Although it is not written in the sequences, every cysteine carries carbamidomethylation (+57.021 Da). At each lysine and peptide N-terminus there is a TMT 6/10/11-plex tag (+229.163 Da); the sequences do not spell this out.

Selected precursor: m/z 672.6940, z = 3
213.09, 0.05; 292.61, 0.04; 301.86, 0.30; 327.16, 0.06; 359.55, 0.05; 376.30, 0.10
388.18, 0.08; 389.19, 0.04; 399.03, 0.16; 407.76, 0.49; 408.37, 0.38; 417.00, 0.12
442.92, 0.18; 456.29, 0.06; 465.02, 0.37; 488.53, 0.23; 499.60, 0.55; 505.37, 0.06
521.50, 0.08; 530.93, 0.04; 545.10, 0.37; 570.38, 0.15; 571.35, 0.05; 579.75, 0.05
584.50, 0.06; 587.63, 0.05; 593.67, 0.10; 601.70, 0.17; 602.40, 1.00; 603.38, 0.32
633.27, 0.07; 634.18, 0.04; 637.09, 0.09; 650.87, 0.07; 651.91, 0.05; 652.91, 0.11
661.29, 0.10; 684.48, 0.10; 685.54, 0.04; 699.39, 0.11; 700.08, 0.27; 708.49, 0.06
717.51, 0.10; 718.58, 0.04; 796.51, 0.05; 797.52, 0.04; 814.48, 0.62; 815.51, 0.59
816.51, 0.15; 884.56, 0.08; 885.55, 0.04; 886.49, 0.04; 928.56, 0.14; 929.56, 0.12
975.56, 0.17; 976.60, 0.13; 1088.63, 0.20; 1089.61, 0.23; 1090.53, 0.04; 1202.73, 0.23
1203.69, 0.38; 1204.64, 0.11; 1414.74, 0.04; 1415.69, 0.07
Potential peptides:
  QLVNMCINPDPEK (0.99)
Chemical formula: C81[13C]8H148N20[15N]2O26S2
Calculated monoisotopic mass: 2015.0586 Da
Precursor mass error: +0.8 ppm
Intensity explained: 52%
Bonds covered: 9 of 12
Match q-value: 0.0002
Protein's organism: Homo sapiens
Precursor neutral mass: 2015.060 Da
Stretches of unproven order: Q1-V3, M5-C6
Assigned peaks:
213.09, 0.05 unknown; 292.61, 0.04 unknown; 301.86, 0.30 y3²⁺; 327.16, 0.06 unknown; 359.55, 0.05 unknown; 376.30, 0.10 y1
388.18, 0.08 unknown; 389.19, 0.04 unknown; 399.03, 0.16 unknown; 407.76, 0.49 y5²⁺; 408.37, 0.38 unknown; 417.00, 0.12 unknown
442.92, 0.18 unknown; 456.29, 0.06 unknown; 465.02, 0.37 y6²⁺; 488.53, 0.23 b6²⁺; 499.60, 0.55 unknown; 505.37, 0.06 y2
521.50, 0.08 y7²⁺; 530.93, 0.04 unknown; 545.10, 0.37 b7²⁺; 570.38, 0.15 b3; 571.35, 0.05 b3+i; 579.75, 0.05 unknown
584.50, 0.06 y3-H2O; 587.63, 0.05 unknown; 593.67, 0.10 unknown; 601.70, 0.17 y8²⁺ or b8²⁺; 602.40, 1.00 y3; 603.38, 0.32 y3+i
633.27, 0.07 unknown; 634.18, 0.04 unknown; 637.09, 0.09 unknown; 650.87, 0.07 unknown; 651.91, 0.05 unknown; 652.91, 0.11 unknown
661.29, 0.10 unknown; 684.48, 0.10 b4; 685.54, 0.04 b4+i; 699.39, 0.11 unknown; 700.08, 0.27 unknown; 708.49, 0.06 unknown
717.51, 0.10 y4; 718.58, 0.04 y4+i; 796.51, 0.05 y5-H2O; 797.52, 0.04 unknown; 814.48, 0.62 y5; 815.51, 0.59 unknown
816.51, 0.15 unknown; 884.56, 0.08 unknown; 885.55, 0.04 unknown; 886.49, 0.04 unknown; 928.56, 0.14 y6; 929.56, 0.12 unknown
975.56, 0.17 b6; 976.60, 0.13 unknown; 1088.63, 0.20 b7; 1089.61, 0.23 unknown; 1090.53, 0.04 unknown; 1202.73, 0.23 b8
1203.69, 0.38 unknown; 1204.64, 0.11 unknown; 1414.74, 0.04 b10; 1415.69, 0.07 unknown

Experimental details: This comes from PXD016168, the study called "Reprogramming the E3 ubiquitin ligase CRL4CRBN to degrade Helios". The sample is from Homo sapiens. Sample details: run type: fraction series; strain: Jurkat; material: cells; health: T-cell acute lymphoblastic leukemia cell line; time: 4 hours; tmt channels: vehicle (DMSO) x3, ALV1 1 µM, ALV2 1 µM; fraction: 15. Digestion was done with trypsin. Measured on Orbitrap Fusion Lumos (CID). MS2 resolution: low (0.5 m/z tolerance).